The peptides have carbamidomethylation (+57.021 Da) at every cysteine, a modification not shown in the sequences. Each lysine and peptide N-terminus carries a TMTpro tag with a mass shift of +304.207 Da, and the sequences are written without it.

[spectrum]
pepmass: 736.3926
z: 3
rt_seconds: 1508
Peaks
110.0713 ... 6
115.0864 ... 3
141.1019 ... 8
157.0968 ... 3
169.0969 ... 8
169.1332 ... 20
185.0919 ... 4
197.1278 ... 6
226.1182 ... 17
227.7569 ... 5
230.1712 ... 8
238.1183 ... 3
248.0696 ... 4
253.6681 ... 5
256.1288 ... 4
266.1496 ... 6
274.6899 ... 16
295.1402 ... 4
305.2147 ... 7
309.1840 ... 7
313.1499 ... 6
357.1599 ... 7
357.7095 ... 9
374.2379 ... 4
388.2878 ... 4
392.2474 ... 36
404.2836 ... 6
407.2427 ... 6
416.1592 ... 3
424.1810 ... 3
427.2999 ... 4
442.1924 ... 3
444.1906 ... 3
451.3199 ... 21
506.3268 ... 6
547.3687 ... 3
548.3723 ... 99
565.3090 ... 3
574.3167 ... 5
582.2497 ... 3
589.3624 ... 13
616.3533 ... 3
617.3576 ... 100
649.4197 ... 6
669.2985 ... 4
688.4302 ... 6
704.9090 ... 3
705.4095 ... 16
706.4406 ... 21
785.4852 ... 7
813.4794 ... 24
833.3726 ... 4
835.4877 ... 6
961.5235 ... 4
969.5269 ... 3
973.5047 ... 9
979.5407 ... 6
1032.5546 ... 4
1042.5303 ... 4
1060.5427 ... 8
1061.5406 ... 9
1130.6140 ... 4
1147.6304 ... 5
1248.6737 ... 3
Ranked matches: {"SPQPVCSPAGSEGTPK": 0.99}
Molecular formula: C82[13C]14H157N21[15N]4O31S
Precursor error: +0.5 ppm
Share of listed intensity explained: 80%
Bond coverage: 11 of 15
Protein: Nipped-B-like protein (NIPBL, Q6KC79)
Organism: Homo sapiens
Precursor neutral mass: 2206.156 Da
Labelled peaks: {"y1": 451.3199, "y2": 548.3723, "y2 2+": 274.6899, "y3": 649.4197, "y4": 706.4406, "y5": 835.4877, "y7": 979.5407, "y9": 1147.6304, "y9 2+": 574.3167, "b1": 392.2474, "b3": 617.3576, "b5": 813.4794, "b6": 973.5047, "b7": 1060.5427, "y4-H2O": 688.4302, "y7-H2O": 961.5235, "y8-H2O": 1032.5546, "y9-H2O 2+": 565.3090, "b7-H2O": 1042.5303, "a3": 589.3624, "a5": 785.4852, "PA-CO internal": 141.1019, "SP-CO internal": 157.0968, "PA internal": 169.0969, "PV-CO internal": 169.1332, "SP internal": 185.0919, "PV internal": 197.1278, "PQ internal": 226.1182, "SPA-H2O internal": 238.1183, "CS internal": 248.0696, "SPA internal": 256.1288, "SPAG internal": 313.1499, "PVC internal": 357.1599, "CSPA internal": 416.1592, "PAGSE internal": 442.1924, "PVCS internal": 444.1906, "PQPVCS internal": 669.2985, "whole tag": 305.2147, "b7 iso1": 1061.5406}

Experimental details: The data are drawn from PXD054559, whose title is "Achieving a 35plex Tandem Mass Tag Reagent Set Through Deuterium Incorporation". The sample was prepared from Homo sapiens. Conditions of this sample: material: cells. Cleaved with trypsin. Frag. method: HCD.